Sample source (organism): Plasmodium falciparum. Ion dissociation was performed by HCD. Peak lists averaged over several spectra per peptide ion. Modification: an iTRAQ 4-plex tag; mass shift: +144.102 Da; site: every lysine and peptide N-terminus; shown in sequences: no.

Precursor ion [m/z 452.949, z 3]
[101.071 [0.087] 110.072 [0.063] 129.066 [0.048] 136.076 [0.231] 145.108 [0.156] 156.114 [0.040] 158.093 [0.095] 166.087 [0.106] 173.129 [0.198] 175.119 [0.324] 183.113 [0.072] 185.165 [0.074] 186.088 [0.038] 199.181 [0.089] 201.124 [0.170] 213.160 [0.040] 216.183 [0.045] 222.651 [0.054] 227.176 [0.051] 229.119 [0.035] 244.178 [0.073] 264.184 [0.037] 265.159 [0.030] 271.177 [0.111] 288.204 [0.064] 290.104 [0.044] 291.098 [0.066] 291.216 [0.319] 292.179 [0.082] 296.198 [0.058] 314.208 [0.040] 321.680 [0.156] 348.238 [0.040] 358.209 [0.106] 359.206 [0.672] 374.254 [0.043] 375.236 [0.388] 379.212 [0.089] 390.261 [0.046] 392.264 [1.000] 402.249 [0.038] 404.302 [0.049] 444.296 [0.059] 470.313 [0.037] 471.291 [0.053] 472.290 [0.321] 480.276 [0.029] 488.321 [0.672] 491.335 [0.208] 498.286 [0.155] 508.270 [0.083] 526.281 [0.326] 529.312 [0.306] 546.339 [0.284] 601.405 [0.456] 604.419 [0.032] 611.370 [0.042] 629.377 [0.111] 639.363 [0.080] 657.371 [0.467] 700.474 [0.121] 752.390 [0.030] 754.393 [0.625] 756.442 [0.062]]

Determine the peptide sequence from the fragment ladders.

The uncharged mass of the precursor at m/z 452.949 (3+) is 1355.825 Da.

y series, read from the C-terminus, beginning at water plus a proton (19.018):
y1 175.119: +156.101 = R
y2 288.204: +113.085 = L/I
y3 375.236: +87.032 = S
y4 488.321: +113.085 = L/I
y5 601.405: +113.084 = L/I
y6 700.474: +99.069 = V
Step from the final y ion to the whole peptide (MH+): 656.36 = a stretch of undetermined residues

Reading the b ions from the N-terminus, with a proton (1.007) as the start:
b1 244.178: +243.171 = V with the terminal +144.10
b2 359.206: +115.028 = D
b3 472.290: +113.084 = L/I
b4 529.312: +57.022 = G
b5 657.371: +128.059 = Q
b6 756.442: +99.071 = V

The spectrum is assigned to VDIGQVLLSIR, calculated mass 1355.826 Da. The steps do not tell L from I, so the letters chosen there are not shown by the ladders.

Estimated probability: 0.99
Annotated peaks: 175.119 is y1; 288.204 is y2; 375.236 is y3; 488.321 is y4; 601.405 is y5; 700.474 is y6; 244.178 is b1; 359.206 is b2; 472.290 is b3; 529.312 is b4; 657.371 is b5; 756.442 is b6; 158.093 is y1-NH3; 271.177 is y2-NH3; 358.209 is y3-NH3; 470.313 is y4-H2O; 471.291 is y4-NH3; 639.363 is b5-H2O; 216.183 is a1; 444.296 is a3; 629.377 is a5; 173.129 is LS-CO internal; 183.113 is LS-H2O internal; 185.165 is VL-CO internal; 186.088 is GQ internal; 199.181 is LL-CO internal; 201.124 is LS internal; 213.160 is VL internal; 227.176 is LL internal; 229.119 is DI internal; 296.198 is LLS-H2O internal; 314.208 is LLS internal; 101.071 is Imm-Q; 145.108 is whole tag